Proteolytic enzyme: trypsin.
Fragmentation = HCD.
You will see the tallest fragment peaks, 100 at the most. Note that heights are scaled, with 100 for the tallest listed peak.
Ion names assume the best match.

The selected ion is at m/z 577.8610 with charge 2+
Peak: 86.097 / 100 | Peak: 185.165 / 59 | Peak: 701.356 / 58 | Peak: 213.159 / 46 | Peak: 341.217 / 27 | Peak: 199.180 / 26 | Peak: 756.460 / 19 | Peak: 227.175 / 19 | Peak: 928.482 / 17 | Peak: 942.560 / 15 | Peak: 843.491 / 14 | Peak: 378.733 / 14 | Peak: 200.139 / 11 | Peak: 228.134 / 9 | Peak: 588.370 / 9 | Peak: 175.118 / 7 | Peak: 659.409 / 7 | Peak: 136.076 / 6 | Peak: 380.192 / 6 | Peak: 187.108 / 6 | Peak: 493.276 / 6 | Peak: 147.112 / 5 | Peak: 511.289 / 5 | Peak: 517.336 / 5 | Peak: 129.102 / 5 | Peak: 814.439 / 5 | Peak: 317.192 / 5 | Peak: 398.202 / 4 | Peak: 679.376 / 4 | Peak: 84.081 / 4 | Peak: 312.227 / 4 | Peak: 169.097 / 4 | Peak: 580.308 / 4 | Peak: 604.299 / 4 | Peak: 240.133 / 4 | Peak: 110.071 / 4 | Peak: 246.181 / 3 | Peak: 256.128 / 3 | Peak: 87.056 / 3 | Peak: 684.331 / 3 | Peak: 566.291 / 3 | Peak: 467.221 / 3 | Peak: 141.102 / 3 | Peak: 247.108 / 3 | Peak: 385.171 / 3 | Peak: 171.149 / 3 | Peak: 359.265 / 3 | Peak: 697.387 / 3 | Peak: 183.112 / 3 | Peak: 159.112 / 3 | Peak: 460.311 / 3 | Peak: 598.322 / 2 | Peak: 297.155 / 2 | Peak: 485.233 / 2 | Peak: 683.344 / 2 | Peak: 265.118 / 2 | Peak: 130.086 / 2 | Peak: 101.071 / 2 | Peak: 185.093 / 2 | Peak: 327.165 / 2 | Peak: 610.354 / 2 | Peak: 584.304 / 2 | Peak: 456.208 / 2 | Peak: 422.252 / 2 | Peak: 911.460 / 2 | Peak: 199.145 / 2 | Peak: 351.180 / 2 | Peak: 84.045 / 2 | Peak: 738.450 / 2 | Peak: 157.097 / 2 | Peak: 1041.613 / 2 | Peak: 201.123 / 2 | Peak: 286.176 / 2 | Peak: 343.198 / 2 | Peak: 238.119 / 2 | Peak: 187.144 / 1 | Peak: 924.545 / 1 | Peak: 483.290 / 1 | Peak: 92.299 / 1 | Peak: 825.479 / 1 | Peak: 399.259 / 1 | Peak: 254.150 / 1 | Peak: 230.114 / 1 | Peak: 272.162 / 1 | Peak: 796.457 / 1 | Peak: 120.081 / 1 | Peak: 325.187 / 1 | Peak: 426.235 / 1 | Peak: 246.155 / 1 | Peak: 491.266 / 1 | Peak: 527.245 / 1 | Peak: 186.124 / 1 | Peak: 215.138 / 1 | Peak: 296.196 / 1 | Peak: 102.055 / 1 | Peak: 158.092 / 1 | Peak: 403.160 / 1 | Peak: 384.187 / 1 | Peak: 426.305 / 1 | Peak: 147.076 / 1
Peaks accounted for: 84.081 imm(K-NH3), 86.097 imm(L/I), 129.102 y1-H2O, 130.086 y1-NH3, 141.102 internal PA-CO, 147.112 y1, 157.097 internal SP-CO, 159.112 internal VS-CO, 169.097 internal PA, 171.149 internal VV-CO, 185.093 internal SP, 185.165 a2, 187.108 internal VS, 187.144 internal TI-CO, 199.145 internal VV, 213.159 b2, 215.138 internal TI, 230.114 internal AGT, 238.119 internal SPA-H2O, 240.133 internal PAA, 246.181 y2, 254.150 internal GTI-H2O, 256.128 internal SPA, 272.162 internal GTI, 286.176 y6-NH3^2, 297.155 internal PAAG, 312.227 b3, 327.165 internal SPAA, 343.198 internal AGTI, 359.265 y3, 378.733 y8^2, 398.202 internal PAAGT, 399.259 b4, 422.252 y9^2, 460.311 y4, 511.289 internal PAAGTI, 517.336 y5, 588.370 y6, 659.409 y7, 738.450 y8-H2O, 756.460 y8, 796.457 b9, 825.479 y9-H2O, 843.491 y9, 924.545 y10-H2O, 942.560 y10
Leading candidate: IVVSPAAGTIVK
Conf.: secure
PTMs: none | Elemental formula: C53H95N13O15 | Theoretical neutral mass: 1153.7071 Da | Precursor error: +0.3 ppm | Explained intensity: 57% | Bonds covered: 10 of 11 | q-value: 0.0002 | Stretches of unproven order: I1-V2